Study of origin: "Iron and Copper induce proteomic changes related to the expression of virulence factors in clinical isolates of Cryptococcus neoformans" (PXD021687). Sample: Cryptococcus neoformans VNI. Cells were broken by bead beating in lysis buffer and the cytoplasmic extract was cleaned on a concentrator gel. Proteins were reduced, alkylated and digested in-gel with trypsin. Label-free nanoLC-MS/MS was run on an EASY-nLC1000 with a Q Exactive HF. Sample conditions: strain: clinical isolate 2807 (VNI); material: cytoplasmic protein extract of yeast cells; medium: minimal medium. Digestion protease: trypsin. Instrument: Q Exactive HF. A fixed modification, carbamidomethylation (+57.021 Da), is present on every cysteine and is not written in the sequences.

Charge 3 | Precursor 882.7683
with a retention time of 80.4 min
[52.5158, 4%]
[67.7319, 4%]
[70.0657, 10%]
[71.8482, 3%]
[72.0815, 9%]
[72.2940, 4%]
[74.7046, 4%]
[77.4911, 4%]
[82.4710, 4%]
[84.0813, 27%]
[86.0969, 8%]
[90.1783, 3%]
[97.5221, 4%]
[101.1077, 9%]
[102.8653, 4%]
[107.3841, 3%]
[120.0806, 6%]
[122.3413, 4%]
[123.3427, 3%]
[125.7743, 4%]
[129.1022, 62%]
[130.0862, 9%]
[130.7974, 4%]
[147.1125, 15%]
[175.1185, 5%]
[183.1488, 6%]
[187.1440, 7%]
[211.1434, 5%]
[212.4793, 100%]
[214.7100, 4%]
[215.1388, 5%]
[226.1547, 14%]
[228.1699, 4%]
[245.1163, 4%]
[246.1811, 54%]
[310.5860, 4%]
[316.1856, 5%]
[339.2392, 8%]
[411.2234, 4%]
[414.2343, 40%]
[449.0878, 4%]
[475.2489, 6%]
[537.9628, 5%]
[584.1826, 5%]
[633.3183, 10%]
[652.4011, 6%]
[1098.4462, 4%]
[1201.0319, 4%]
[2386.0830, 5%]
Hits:
#1 KPIEAILNEFKGNEDAEDTGGGDVK, 90%
Modifications: none
Formula: C113H180N30O43
Calculated mass: 2645.2821 Da
Error: +0.4 ppm
Backbone bonds with an ion: 7 of 24
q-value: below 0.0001
Protein match: 2-oxoglutarate dehydrogenase, mitochondrial (CNAG_03674, J9VKN8)
Position in protein: 323-347
Species: Cryptococcus neoformans
Residues the ladder does not order: K1-P2, E4-I6, L7-D18, T19-G20, G21-D23
Peak assignments: immonium P at 70.0657, immonium V at 72.0815, immonium K-NH3 at 84.0813, immonium L/I at 86.0969, a1 at 101.1077, immonium F at 120.0806, y1-H2O at 129.1022, y1-NH3 at 130.0862, y1 at 147.1125, b2 at 226.1547, y2-H2O at 228.1699, y2 at 246.1811, b3 at 339.2392, internal PIEA at 411.2234, y5 at 475.2489, y7 at 633.3183, b6 at 652.4011